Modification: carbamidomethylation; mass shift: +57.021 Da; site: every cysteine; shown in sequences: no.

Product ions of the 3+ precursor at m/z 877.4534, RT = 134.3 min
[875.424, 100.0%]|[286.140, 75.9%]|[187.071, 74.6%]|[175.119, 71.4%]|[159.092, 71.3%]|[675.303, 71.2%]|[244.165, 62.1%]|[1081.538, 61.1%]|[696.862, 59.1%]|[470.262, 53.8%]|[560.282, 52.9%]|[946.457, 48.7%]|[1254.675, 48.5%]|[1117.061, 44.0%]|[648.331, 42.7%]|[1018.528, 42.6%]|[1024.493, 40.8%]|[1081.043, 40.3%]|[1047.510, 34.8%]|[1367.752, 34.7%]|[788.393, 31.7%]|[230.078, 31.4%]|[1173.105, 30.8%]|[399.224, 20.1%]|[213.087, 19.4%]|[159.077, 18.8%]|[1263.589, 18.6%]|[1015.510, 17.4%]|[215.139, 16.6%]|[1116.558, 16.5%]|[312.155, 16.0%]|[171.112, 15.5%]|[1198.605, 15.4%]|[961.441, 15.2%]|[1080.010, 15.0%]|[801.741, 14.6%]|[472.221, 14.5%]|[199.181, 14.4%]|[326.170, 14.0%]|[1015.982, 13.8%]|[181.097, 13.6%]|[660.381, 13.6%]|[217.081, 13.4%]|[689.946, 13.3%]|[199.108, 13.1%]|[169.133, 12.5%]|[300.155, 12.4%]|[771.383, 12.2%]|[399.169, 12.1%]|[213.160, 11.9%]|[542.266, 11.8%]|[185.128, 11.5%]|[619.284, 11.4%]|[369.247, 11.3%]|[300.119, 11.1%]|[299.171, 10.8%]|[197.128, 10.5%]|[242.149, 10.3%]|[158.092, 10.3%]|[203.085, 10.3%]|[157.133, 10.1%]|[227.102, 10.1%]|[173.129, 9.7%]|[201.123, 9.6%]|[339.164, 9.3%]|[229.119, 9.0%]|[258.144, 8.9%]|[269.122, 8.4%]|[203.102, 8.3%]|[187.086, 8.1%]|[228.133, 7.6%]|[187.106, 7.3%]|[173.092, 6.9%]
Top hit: DAVLALSEARDLLSETASLDQQER (confidence 45%) / DAVLALSEARDLLSETASIDQQER (confidence 45%)
Assignments (first sequence): y1 +R (175.119); y4 +QQE (560.282); y5 +D (675.303); y6 +L (788.393); y7 +S (875.424); y8 +A (946.457); y9 +T (1047.510); y11 +SE (1263.589); y18++ (1024.493); y19++ +L (1081.043); y20++ +A (1116.558); y21++ +L (1173.105); b2 +DA (187.071); b3 +V (286.140); b4 +L (399.224); b5 +A (470.262); b12 (1254.675); b13 +L (1367.752); y1-NH3 (158.092); y4-H2O (542.266); y18-NH3++ (1015.982); a2 (159.077); a3 (258.144); int(LA-CO) (157.133); int(AV) (171.112); int(TA) (173.092); int(LS-CO) (173.129); int(LA) (185.128); int(LS) (201.123); int(VL) (213.160); int(SE) (217.081); int(DL) (229.119); y19++ isotope (1081.538)

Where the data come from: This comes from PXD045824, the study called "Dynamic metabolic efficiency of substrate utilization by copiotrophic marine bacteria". Organisms in this study: Alteromonas macleodii and Ruegeria pomeroyi DSS-3. Cleavage enzyme: trypsin. Analysis was carried out on Orbitrap Fusion.